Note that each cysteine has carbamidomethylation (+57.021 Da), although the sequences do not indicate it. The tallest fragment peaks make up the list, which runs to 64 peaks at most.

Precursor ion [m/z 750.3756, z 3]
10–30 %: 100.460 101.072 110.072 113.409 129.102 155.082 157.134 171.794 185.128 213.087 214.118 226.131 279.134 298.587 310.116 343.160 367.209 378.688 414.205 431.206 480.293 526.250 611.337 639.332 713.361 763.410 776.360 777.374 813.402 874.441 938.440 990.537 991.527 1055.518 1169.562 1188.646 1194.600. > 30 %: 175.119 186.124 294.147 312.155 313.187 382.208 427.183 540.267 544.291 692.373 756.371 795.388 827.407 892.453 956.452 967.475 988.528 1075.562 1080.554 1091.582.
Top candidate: VPDVDISSPGINVEAPDIHM(+15.99)K
Chance of being right: 95%
Elemental formula: C97H157N25O34S
Calculated mass: 2248.1045 Da
Mass error: +0.2 ppm
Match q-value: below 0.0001
From protein: AHNAK nucleoprotein (Ahnak, E9Q616)
Position in protein: 4899-4919
Observed mass: 2248.105 Da
Fragment assignments: 294.147: y2 +M(+15.99)K, 431.206: y3 +H, 544.291: y4 +I, 756.371: y6 +PD, 378.688: y6++, 827.407: y7 +A, 414.205: y7++, 956.452: y8 +E, 1055.518: y9 +V, 1169.562: y10 +N, 312.155: b3 +VPD, 526.250: b5 +VD, 639.332: b6 +I, 813.402: b8 +SS, 967.475: b10 +PG, 1080.554: b11 +I, 1194.600: b12 +N, 129.102: y1-H2O, 367.209: y3-CH4SO, 480.293: y4-CH4SO, 692.373: y6-CH4SO, 763.410: y7-CH4SO, 382.208: y7-CH4SO++, 892.453: y8-CH4SO, 938.440: y8-H2O, 795.388: b8-H2O, 611.337: a6, 155.082: internal PG, 186.124: internal NV-CO, 213.087: internal PD, 214.118: internal NV, 343.160: internal NVE, 427.183: internal PDVD, 540.267: internal PDVDI, 110.072: Imm-H

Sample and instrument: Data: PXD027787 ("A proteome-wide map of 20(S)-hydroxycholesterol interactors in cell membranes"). Species of origin: Mus musculus. Conditions of this sample: strain: NIH3T3; material: cell lysate; extract: biotinylated 20(S)-hydroxycholesterol probe pulldown. The digestion used trypsin. Peptide fragmentation: HCD.